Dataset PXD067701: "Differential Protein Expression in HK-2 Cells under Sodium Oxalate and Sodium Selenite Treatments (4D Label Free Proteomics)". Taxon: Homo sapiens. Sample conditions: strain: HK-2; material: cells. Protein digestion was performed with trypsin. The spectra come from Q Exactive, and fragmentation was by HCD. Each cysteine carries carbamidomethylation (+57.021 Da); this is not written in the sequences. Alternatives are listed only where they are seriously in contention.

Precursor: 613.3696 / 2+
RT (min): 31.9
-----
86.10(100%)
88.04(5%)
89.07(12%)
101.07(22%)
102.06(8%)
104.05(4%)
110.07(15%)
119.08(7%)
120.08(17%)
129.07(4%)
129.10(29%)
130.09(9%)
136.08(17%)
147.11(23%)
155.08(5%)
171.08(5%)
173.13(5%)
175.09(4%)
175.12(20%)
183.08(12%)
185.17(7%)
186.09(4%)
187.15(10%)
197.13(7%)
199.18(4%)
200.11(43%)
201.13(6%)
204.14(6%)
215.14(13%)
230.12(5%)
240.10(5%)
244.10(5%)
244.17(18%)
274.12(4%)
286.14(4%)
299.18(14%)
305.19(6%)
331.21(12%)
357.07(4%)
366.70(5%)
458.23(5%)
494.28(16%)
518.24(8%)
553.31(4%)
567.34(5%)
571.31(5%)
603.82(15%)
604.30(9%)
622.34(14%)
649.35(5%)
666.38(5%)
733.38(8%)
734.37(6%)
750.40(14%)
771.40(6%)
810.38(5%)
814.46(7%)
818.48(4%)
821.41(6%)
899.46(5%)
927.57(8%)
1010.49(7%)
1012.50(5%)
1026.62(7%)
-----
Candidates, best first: {"AQVIQETIVPK": 0.99}
PTMs: none; Chemical formula: C55H96N14O17; Calculated monoisotopic mass: 1224.7078 Da; Precursor error: +13.7 ppm; Cleavages seen: 5 of 10; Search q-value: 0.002; Taxon: Homo sapiens; Specificity: one end was not made by the enzyme; Order not fixed by the main ion series: A1-Q2, Q5-V9
Explained peaks:
86.10	L/I immonium
200.11	b2
129.10	y1-H2O
147.11	y1
101.07	Q immonium
244.17	y2
299.18	b3
183.08	b2-NH3
130.09	y1-NH3
927.57	y8
102.06	E immonium
814.46	y7
1026.62	y9